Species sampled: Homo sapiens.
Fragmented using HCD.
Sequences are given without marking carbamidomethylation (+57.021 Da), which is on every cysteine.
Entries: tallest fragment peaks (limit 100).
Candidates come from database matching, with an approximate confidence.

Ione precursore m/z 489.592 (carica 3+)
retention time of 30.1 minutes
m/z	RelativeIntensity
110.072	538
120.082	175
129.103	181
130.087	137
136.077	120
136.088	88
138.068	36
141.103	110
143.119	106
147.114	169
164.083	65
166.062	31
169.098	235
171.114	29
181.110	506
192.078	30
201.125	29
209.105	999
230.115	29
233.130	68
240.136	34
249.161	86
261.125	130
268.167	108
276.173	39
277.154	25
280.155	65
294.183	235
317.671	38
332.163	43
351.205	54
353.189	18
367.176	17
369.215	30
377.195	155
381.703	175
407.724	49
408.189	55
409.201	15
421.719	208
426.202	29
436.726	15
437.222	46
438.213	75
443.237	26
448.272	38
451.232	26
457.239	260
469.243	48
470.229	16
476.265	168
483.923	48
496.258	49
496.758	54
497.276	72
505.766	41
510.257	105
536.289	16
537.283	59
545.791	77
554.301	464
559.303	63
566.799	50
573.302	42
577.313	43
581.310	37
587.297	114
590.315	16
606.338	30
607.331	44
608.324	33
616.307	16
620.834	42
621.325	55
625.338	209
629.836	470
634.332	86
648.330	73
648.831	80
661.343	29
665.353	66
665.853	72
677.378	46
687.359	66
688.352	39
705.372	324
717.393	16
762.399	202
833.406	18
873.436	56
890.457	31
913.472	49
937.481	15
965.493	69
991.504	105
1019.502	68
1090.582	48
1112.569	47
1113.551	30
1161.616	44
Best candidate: HAPAVTQHAPYFK
Estimated confidence: 0.99
Modified residues: none
Molecular formula: C69H99N19O17
Theoretical neutral mass: 1465.7466 Da
Source protein: Thioredoxin-dependent peroxide reductase, mitochondrial (PRDX3, P30048)
Observed mass: 1465.754 Da
Residues the ladder does not order: none
Peaks accounted for: H immonium 110.07 | F immonium 120.08 | y1-H2O 129.10 | y1-NH3 130.09 | Y immonium 136.08 | internal AP-CO 141.10 | internal AV-CO 143.12 | y1 147.11 | internal AP 169.10 | internal AV 171.11 | a2 181.11 | internal VT 201.13 | b2 209.11 | internal TQ 230.12 | internal PY-CO 233.13 | internal APA 240.14 | internal PY 261.13 | internal PAV 268.17 | y2-H2O 276.17 | y2-NH3 277.15 | b6-H2O 2+ 280.16 | y2 294.18 | internal APY 332.16 | b7 2+ 353.19 | internal TQH 367.18 | internal PAVT 369.22 | b4 377.20 | y6 2+ 381.70 | b8 2+ 421.72 | y7-NH3 2+ 437.22 | internal TQHA 438.21 | a5 448.27 | b5 476.27 | y8 2+ 496.26 | b10-H2O 2+ 496.76 | internal PAVTQ 497.28 | b10 2+ 505.77 | y4-H2O 536.29 | y9-NH3 2+ 537.28 | y9 2+ 545.79 | y4 554.30 | b6-H2O 559.30 | b6 577.31 | y10 2+ 581.31 | b11 2+ 587.30 | y11-H2O 2+ 620.83 | y11-NH3 2+ 621.33 | y5 625.34 | y11 2+ 629.84 | internal PAVTQH 634.33 | y12 2+ 665.35 | y12 2+ isotope 665.85 | a7 677.38 | b7-H2O 687.36 | b7-NH3 688.35 | b7 705.37 | y6 762.40 | y7-NH3 873.44 | y7 890.46 | b9 913.47 | y8 991.50 | y9 1090.58 | y10 1161.62